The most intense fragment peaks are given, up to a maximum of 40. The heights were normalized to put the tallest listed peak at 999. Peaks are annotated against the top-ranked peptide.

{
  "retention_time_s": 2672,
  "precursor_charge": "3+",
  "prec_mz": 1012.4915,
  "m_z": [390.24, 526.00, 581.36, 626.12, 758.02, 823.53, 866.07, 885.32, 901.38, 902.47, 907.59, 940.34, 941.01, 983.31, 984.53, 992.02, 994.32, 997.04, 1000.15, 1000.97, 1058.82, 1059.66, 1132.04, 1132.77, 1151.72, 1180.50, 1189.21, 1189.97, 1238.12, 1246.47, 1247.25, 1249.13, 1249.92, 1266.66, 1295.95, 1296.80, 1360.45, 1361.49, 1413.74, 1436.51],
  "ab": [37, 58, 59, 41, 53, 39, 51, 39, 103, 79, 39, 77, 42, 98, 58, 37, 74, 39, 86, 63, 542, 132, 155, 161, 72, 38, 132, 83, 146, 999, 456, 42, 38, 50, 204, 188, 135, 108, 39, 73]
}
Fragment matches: 581.36 y5; 823.53 y7; 1151.72 y10; 1266.66 y11; 1413.74 y12; 758.02 y13^2; 1058.82 y18^2; 1132.04 y19^2; 1189.21 y20^2; 1246.47 y21^2; 1295.95 y22^2; 1360.45 y23^2; 940.34 y24^3; 1000.15 y17-18^2; 901.38 b8-18 or y23-18^3
Suggested sequence: ESVEVNNFVPEYLTFDAEKLEGTFTR selected as M+1
P(correct): 0.45
Competing matches: ESVEVN[Deamidated]NFVPEYLTFDAEKLEGTFTR (0.25); ESVEVNN[Deamidated]FVPEYLTFDAEKLEGTFTR (0.15)
Protein: Small ribosomal subunit protein uS4 (rpsD, P21466)
Taxon: Bacillus subtilis
Precursor neutral mass: 3034.453 Da (M+1 peak)

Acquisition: This sample is of Bacillus subtilis subsp. subtilis origin. Protein digestion was performed with trypsin. Instrument and fragmentation method: LTQ Orbitrap, CID. Low-resolution MS/MS; allow 0.5 m/z on fragment masses.